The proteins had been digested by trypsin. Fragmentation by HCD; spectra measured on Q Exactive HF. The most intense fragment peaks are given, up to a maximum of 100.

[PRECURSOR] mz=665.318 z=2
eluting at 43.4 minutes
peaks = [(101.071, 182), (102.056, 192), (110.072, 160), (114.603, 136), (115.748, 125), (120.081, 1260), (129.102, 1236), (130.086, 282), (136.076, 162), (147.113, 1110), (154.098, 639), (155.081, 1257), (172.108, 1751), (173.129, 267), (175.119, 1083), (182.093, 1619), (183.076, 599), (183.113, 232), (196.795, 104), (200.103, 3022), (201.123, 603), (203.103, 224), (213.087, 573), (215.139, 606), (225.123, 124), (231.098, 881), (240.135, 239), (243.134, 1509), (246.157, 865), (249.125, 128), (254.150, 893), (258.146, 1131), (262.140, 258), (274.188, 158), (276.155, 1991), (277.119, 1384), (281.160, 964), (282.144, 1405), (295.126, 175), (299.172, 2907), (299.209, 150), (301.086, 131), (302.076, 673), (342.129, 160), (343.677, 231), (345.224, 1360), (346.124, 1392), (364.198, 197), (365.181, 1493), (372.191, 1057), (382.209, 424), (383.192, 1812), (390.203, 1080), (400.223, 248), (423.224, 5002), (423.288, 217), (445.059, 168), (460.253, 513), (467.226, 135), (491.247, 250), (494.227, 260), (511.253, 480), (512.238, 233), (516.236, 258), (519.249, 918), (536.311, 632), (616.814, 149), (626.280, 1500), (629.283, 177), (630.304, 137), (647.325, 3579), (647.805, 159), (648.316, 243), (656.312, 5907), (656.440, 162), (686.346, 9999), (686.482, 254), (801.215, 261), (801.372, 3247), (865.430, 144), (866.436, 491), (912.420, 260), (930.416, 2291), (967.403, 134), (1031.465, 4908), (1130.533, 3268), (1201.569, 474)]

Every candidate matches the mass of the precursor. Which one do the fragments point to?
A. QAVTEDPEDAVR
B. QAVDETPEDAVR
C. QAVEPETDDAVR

Final answer: A, QAVTEDPEDAVR. The counts of b and y ions that match are 15 for A, 12 for B and 10 for C.

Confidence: confident, 99%
Assigned peaks:
| m/z | ion |
|---|---|
| 175.12 | y1 |
| 274.19 | y2 |
| 345.22 | y3 |
| 460.25 | y4 |
| 686.35 | y6 |
| 343.68 | y6^2+ |
| 801.37 | y7 |
| 930.42 | y8 |
| 1031.47 | y9 |
| 516.24 | y9^2+ |
| 1130.53 | y10 |
| 1201.57 | y11 |
| 200.10 | b2 |
| 299.17 | b3 |
| 400.22 | b4 |
| 182.09 | b2-18 |
| 183.08 | b2-17 |
| 281.16 | b3-18 |
| 282.14 | b3-17 |
| 382.21 | b4-18 |
| 383.19 | b4-17 |
| 511.25 | b5-18 |
| 512.24 | b5-17 |
| 626.28 | b6-18 |
| 967.40 | b9-18 |
| 101.07 | a1 |
| 172.11 | a2 |
| 656.31 | precursor-18^2+ |
| 173.13 | internal VT-28 |
| 183.11 | internal VT-18 |
| 201.12 | internal VT |
| 203.10 | internal TE-28 |
| 213.09 | internal DP |
| 231.10 | internal TE |
| 342.13 | internal EDP |
| 346.12 | internal TED |
| 102.06 | immonium E |